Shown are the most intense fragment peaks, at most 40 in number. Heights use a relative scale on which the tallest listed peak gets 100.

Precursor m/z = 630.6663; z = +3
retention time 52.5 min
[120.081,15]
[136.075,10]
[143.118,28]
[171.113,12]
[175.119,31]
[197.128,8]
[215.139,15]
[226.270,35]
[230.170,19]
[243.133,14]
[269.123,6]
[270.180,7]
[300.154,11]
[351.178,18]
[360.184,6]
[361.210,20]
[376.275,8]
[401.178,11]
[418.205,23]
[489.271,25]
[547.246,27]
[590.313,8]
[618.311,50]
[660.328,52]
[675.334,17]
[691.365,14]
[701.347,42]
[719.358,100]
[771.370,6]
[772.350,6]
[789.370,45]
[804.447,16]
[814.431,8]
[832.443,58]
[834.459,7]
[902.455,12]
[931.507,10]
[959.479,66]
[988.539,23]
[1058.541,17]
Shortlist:
- [TMT6plex]-MQETLVGLELENER (99%)
Modified residues: a TMT 6/10/11-plex tag on the N-terminus | Formula: C77[13C]4H137N20[15N]O28S | Intensity explained: 87% | Bonds covered: 12 of 13 | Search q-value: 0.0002 | Neutral mass: 1888.977 Da
Ions assigned: 143.118 = internal GL-CO | 171.113 = internal GL | 175.119 = y1 | 197.128 = internal TL-H2O | 215.139 = internal TL | 230.170 = intact tag | 243.133 = internal LE | 270.180 = internal LVG | 300.154 = internal GLE | 361.210 = b1 | 401.178 = y3-NH3 | 418.205 = y3 | 489.271 = b2 | 547.246 = y4 | 590.313 = a3 | 618.311 = b3 | 660.328 = y5 | 691.365 = a4 | 701.347 = b4-H2O | 719.358 = b4 | 771.370 = y6-H2O | 772.350 = y6-NH3 | 789.370 = y6 | 804.447 = a5 | 814.431 = b5-H2O | 832.443 = b5 | 902.455 = y7 | 931.507 = b6 | 959.479 = y8 | 988.539 = b7 | 1058.541 = y9

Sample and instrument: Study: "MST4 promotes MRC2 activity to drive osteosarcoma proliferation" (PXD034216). Taxonomy: Homo sapiens. Digestion of the proteins employed trypsin. Instrument: Orbitrap Fusion (fragmentation by HCD).